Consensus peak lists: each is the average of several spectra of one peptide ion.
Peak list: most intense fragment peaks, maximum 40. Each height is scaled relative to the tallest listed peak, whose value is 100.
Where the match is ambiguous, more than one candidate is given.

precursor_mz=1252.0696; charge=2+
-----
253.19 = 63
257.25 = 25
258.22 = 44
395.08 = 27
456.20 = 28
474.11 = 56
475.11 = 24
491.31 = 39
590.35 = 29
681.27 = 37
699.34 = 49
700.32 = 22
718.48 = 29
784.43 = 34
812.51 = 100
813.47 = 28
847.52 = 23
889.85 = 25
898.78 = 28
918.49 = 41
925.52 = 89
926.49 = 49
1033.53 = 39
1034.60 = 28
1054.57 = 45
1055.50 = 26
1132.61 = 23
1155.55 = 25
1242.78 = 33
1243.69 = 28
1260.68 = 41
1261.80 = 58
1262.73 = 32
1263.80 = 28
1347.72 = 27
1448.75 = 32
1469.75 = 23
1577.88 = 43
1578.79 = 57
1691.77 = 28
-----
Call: HDTESELIETTN[Deamidated]VDAEQVTDQK
ID confidence: high, 99%
Other contenders: n/a
Modified residues: deamidation on N12; Calculated mass: 2502.1246 Da; Intensity explained: 65%; Bond coverage: 13 of 21; Order not fixed by the main ion series: H1-D2, T3-E6, T11-N12, T19-K22
Peak labels: 812.51 b7, 925.52 b8, 253.19 b2, 1578.79 y14, 926.49 b8 M+1, 699.34 b6, 1054.57 b9, 258.22 y2-NH3, 918.49 y8, 491.31 y4, 1033.53 y9, 681.27 b6-H2O, 1242.78 p-H2O++, 590.35 y5, 718.48 y6, 1034.60 y9 M+1, 1691.77 y15, 813.47 b7 M+1, 1055.50 b9 M+1, 1155.55 b10, 257.25 y2-H2O, 1132.61 y10, 847.52 y7, 700.32 b6 M+1

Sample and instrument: The sample under study is from Zea mays. Fragmentation: HCD. Fragment tolerance: 0.5 m/z.